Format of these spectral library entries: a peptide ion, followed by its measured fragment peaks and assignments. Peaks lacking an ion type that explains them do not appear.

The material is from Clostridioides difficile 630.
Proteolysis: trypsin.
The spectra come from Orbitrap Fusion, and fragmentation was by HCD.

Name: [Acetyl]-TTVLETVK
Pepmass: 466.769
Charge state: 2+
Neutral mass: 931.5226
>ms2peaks
pic 147.1128 / 37 <y1>
pic 173.1285 / 47 <int. TV-CO>
pic 183.1130 / 6 <int. TV-H2O>
pic 185.1650 / 11 <int. VL-CO>
pic 201.1234 / 17 <int. TV>
pic 213.0871 / 8 <int. ET-H2O>
pic 213.1601 / 18 <int. VL>
pic 215.1384 / 7 <int. LE-CO>
pic 217.1183 / 34 <a2>
pic 227.1026 / 61 <b2-H2O>
pic 231.0975 / 4 <int. ET>
pic 243.1339 / 19 <int. LE>
pic 245.1128 / 21 <b2>
pic 246.1815 / 27 <y2>
pic 312.1548 / 8 <int. ETV-H2O>
pic 314.2074 / 5 <int. TVL>
pic 326.1710 / 35 <b3-H2O>
pic 330.1682 / 3 <int. ETV>
pic 342.2024 / 12 <int. VLE>
pic 344.1816 / 30 <b3>
pic 347.2291 / 45 <y3>
pic 443.2502 / 19 <int. TVLE>
pic 458.2617 / 16 <y4-H2O>
pic 476.2705 / 32 <y4>
pic 571.3430 / 7 <y5-H2O>
pic 589.3561 / 100 <y5>
pic 670.4139 / 5 <y6-H2O>
pic 688.4242 / 73 <y6>
pic 771.4655 / 3 <y7-H2O>
pic 789.4733 / 29 <y7>
END
Posterior probability: 90%